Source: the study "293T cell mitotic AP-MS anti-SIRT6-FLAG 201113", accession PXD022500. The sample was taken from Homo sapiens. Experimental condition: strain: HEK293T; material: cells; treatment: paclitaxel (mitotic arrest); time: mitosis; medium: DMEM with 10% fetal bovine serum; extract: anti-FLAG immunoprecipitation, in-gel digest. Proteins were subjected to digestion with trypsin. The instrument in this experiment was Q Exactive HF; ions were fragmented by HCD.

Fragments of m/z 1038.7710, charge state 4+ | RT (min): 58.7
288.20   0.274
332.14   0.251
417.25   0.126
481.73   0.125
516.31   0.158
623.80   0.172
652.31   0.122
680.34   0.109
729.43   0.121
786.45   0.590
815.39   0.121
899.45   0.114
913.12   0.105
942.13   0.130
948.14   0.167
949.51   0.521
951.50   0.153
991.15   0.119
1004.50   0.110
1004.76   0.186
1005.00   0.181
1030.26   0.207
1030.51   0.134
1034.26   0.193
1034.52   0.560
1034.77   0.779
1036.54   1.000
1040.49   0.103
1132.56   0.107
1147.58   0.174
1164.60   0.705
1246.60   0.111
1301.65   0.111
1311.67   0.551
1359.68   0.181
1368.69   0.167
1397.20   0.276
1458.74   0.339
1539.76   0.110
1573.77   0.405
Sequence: HPDSHQLFIGNLPH(cam)EVDKSELKDFFQSYGNVVELR (20%); HPDSHQLFIGNLPHEVDK(cam)SELKDFFQSYGNVVELR (15%); HPDSHQLFIGNLPHEVDKSELK(cam)DFFQSYGNVVELR (15%); HPDSHQLFIGNLPHEVD(cam)KSELKDFFQSYGNVVELR (5%)
Localization is not certain.
Neutral mass: 4151.055 Da
Marked peaks for the first candidate:
288.20	y2
332.14	b3-H2O
417.25	y3
481.73	b8++
516.31	y4
623.80	b11++
680.34	b12++
729.43	y6
786.45	y7
899.45	y22+++
949.51	y8
1004.50	y34++++
1004.76	y34++++ 13C
1005.00	y34++++ 13C2
1034.26	precursor-H2O++++
1034.52	precursor-NH3++++
1034.77	precursor-NH3++++ 13C
1036.54	y9
1132.56	b10
1147.58	y10-NH3
1164.60	y10
1246.60	b11
1311.67	y11
1359.68	b12
1397.20	y23++
1458.74	y12
1573.77	y13